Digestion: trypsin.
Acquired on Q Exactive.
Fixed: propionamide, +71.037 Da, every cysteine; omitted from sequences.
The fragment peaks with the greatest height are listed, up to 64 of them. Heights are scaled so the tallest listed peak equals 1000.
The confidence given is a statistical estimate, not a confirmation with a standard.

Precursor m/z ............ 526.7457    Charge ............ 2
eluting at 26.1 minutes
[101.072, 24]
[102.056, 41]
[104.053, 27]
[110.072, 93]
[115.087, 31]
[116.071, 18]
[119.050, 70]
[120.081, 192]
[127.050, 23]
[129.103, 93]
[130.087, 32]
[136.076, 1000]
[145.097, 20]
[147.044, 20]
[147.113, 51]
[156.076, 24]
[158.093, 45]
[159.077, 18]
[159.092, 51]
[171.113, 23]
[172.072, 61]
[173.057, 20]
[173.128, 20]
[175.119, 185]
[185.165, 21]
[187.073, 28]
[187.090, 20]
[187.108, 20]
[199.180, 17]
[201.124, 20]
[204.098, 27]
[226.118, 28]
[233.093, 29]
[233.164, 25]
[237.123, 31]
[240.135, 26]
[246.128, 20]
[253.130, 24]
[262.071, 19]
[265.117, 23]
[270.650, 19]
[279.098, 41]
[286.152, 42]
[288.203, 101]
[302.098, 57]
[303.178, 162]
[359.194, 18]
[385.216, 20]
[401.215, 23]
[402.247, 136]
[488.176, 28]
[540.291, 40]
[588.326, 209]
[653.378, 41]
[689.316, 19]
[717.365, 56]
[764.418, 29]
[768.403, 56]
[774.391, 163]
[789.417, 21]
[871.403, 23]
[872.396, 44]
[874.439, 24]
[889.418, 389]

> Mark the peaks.
102.056 [imm E] | 136.076 [imm Y] | 158.093 [y1-NH3] | 159.077 [int GE-CO] | 159.092 [imm W] | 173.057 [int N(deam)G] | 175.119 [y1] | 187.073 [int GE] | 262.071 [b2-NH3] | 279.098 [b2] | 286.152 [y3-NH3] | 302.098 [int N(deam)GE] | 303.178 [y3] | 385.216 [y4-NH3] | 402.247 [y4] | 488.176 [int N(deam)GEW] | 588.326 [y5] | 717.365 [y6] | 774.391 [y7] | 871.403 [y8-H2O] | 872.396 [y8-NH3] | 889.418 [y8]

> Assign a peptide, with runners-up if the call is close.
YN(deam)GEWVGAR
Match probability: 99%

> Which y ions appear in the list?
y1, y3, y4, y5, y6, y7 and y8.

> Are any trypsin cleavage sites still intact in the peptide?
Missed cleavages: none.

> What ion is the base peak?
m/z 136.076 is imm Y: the immonium ion of tyrosine.